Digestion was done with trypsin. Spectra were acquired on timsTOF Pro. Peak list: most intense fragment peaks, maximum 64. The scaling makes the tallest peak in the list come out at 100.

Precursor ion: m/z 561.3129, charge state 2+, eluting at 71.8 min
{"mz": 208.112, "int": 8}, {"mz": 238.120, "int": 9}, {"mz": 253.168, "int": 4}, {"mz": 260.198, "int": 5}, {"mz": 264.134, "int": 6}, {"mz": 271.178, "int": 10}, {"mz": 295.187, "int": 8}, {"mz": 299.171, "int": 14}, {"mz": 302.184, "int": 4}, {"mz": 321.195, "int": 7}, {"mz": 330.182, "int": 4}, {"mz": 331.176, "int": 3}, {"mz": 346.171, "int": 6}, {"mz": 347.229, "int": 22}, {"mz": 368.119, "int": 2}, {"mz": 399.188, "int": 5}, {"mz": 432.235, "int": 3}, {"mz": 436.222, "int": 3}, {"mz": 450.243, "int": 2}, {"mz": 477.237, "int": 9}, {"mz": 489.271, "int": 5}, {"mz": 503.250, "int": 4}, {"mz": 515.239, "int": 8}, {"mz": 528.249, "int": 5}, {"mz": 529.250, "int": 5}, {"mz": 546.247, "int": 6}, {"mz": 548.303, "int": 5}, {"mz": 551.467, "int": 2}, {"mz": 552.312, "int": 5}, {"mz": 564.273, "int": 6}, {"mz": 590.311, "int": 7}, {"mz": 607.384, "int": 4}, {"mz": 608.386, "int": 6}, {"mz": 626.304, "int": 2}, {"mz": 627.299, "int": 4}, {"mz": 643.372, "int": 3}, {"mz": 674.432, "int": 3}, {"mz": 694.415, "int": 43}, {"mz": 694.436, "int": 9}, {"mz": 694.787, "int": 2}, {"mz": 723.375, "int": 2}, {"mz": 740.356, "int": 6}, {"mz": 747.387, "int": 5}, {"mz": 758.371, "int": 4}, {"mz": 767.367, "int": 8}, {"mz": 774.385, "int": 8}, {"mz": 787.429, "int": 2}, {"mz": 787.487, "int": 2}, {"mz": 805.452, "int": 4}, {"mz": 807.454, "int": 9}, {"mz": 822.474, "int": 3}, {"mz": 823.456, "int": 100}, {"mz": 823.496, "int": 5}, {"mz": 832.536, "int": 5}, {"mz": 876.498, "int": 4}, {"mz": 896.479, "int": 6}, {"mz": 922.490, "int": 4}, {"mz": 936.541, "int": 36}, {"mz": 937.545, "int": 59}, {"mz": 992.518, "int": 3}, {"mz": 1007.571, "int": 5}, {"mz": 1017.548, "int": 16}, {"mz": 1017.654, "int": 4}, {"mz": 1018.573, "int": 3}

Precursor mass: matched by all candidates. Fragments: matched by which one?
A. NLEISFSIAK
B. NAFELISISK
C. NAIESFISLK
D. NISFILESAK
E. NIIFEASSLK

It is C, NAIESFISLK.

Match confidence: secure, 99%
Explained peaks:
y2	260.20
a3	271.18
y5-H2O++	295.19
b3	299.17
y3	347.23
internal-IESF	477.24
precursor-H2O++	552.31
y5	607.38
y6	694.42
b7-NH3	758.37
y7-H2O	805.45
y7	823.46
y8	936.54
y9	1007.57